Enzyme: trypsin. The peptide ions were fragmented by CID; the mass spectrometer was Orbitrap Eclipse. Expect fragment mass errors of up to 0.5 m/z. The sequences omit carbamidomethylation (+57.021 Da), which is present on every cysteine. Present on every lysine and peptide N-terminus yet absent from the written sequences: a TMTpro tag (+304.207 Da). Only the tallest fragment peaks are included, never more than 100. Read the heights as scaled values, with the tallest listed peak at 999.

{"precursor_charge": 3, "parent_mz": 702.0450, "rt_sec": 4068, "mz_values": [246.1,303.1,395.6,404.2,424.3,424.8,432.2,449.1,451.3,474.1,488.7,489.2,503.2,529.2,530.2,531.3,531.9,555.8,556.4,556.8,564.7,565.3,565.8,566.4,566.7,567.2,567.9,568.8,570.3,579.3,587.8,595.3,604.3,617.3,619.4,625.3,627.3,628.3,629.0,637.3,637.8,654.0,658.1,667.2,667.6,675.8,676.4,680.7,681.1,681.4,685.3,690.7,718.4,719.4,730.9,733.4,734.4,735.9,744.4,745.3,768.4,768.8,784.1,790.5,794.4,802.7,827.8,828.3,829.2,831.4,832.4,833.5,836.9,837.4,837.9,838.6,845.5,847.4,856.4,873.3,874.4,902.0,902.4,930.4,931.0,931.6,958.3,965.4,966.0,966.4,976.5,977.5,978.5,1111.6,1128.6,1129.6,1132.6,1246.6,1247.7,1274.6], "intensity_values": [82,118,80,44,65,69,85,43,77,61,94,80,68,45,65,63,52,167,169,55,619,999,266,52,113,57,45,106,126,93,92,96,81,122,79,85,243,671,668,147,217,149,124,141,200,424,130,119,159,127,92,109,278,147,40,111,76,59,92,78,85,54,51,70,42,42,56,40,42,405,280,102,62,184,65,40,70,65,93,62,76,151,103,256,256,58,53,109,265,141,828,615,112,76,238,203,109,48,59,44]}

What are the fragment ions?
y2	246.1
y3	303.1
y4	432.2
y5	503.2
y11(2+)	565.3
b9(2+)	587.8
b3	604.3
y6	617.3
b10-H2O(2+)	628.3
b10(2+)	637.8
y13(2+)	658.1
y7	718.4
y7 isotope	719.4
b4	733.4
b12(2+)	744.4
b5	790.5
y8	831.4
y8 isotope	832.4
b15(2+)	902.0
y9	930.4
b17(2+)	966.0
b7	976.5
b7 isotope	977.5
y11-NH3	1111.6
y11	1128.6
y11 isotope	1129.6

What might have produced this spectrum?
SVLEGGEPTVITNAEGAR
Reliability: 0.99

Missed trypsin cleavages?
No missed sites.